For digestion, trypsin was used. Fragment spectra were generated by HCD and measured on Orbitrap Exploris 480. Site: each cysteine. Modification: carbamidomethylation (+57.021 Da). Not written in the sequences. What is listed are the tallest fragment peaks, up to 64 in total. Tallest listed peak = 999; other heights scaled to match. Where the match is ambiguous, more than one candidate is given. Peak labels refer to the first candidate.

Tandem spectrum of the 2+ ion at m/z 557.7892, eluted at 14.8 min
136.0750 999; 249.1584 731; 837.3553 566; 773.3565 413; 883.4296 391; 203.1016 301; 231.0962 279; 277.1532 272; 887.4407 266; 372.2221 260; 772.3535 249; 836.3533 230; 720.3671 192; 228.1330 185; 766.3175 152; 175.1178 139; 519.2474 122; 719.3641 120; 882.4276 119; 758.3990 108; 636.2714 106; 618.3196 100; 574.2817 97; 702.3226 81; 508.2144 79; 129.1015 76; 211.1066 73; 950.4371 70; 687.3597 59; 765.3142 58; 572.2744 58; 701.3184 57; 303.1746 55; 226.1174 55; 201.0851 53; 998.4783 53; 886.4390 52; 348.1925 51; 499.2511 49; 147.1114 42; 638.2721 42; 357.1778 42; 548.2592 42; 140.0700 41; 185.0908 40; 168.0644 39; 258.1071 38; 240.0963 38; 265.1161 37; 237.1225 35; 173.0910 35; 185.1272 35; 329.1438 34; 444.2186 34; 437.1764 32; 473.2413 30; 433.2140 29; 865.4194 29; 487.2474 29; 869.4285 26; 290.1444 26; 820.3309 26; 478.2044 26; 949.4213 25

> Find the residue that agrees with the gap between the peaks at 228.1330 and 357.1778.
Observed difference: 129.0448. Matching residue: glutamate (E). Residue mass: 129.0426.

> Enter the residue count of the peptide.
10 residues in total.

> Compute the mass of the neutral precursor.
1113.564 Da, from (m/z − 1.00728) × 2.

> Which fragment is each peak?
  887.4407 y8
  372.2221 y3
  228.1330 b2
  758.3990 y7
  574.2817 y5
  129.1015 y1-H2O
  211.1066 b2-NH3
  687.3597 y6
  998.4783 y9-NH3
  499.2511 y9-H2O 2+
  147.1114 y1
  357.1778 b3
  444.2186 y8 2+
  487.2474 y4
  869.4285 y8-H2O

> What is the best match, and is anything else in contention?
- VQEAISDPQK (99%)